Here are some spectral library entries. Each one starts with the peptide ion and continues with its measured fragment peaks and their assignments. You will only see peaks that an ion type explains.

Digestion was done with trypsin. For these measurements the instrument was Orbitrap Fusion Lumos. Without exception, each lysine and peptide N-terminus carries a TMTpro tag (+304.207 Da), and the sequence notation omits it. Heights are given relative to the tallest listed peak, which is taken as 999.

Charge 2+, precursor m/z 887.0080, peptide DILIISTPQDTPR
175.1188	572	y1
373.2185	868	y3
420.2397	999	b1
533.3237	527	b2
646.4086	770	b3
759.4933	635	b4
872.5775	364	b5
901.4329	435	y8
1014.5200	462	y9
1127.6051	369	y10
1240.6859	436	y11
1353.7719	725	y12
Estimated probability: 99%

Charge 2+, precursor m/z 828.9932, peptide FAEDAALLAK
305.2141	558	intact tag
451.3186	794	y1
452.2819	521	b1
522.3558	741	y2
523.3181	267	b2
635.4396	582	y3
652.3632	296	b3
748.5211	256	y4
767.3884	748	b4
819.5611	223	y5
838.4247	514	b5
890.5990	380	y6
909.4601	982	b6
1022.5446	999	b7
1135.6279	512	b8
1205.7035	177	y9
1206.6725	263	b9
Estimated probability: 99%

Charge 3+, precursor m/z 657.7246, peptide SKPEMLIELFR
175.1187	477	y1
305.1611	144	y2-NH3
305.2148	163	intact tag
322.1867	131	y2
392.2456	197	b1
412.7782	268	b2 2+
435.2706	492	y3
525.8253	249	b4 2+
564.3120	181	y4
591.3446	668	b5 2+
647.8877	750	b6 2+
677.3965	162	y5
704.4335	319	b7 2+
768.9498	819	b8 2+
825.4957	123	b9 2+
921.5198	655	y7
1147.6183	999	y9
Estimated probability: 99%

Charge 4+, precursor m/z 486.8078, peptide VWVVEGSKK
305.2139	251	intact tag
404.2825	260	b1
451.3197	999	y1
514.3411	224	y4 2+
578.8626	186	y5 2+
590.3609	278	b2
628.3984	82	y6 2+
689.4291	239	b3
Estimated probability: 99%